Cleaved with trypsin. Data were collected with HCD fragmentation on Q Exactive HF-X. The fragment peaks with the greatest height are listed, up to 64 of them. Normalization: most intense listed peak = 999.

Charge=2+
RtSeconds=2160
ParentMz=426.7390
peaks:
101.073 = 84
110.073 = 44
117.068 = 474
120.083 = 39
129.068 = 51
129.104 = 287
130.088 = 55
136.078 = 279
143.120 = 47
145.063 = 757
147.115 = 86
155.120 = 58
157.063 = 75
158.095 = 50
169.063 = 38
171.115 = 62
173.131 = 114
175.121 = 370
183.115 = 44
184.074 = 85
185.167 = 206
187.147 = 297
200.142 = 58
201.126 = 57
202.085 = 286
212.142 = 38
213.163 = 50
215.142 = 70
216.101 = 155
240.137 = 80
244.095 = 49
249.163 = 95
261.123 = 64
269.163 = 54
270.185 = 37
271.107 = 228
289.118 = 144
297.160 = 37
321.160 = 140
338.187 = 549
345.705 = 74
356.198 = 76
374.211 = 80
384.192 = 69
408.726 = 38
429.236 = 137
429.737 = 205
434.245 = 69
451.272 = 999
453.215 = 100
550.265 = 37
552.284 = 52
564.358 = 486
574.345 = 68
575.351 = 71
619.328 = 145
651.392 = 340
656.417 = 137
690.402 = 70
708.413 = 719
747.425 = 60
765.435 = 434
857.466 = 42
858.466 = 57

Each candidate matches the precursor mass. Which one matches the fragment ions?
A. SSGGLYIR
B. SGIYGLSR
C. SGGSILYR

C, SGGSILYR.

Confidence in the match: 99%
Peak labels:
y1: 175.121
y2: 338.187
y3: 451.272
y4: 564.358
y5: 651.392
y6: 708.413
y7: 765.435
b2: 145.063
b3: 202.085
b4: 289.118
y1-NH3: 158.095
y2-NH3: 321.160
y3-NH3: 434.245
y6-H2O: 690.402
y6-H2O^2: 345.705
y7-H2O: 747.425
b3-H2O: 184.074
b4-H2O: 271.107
b5-H2O: 384.192
a2: 117.068
a4: 261.123
int(SI-CO): 173.131
int(SI-H2O): 183.115
int(SI): 201.126
immonium Y: 136.078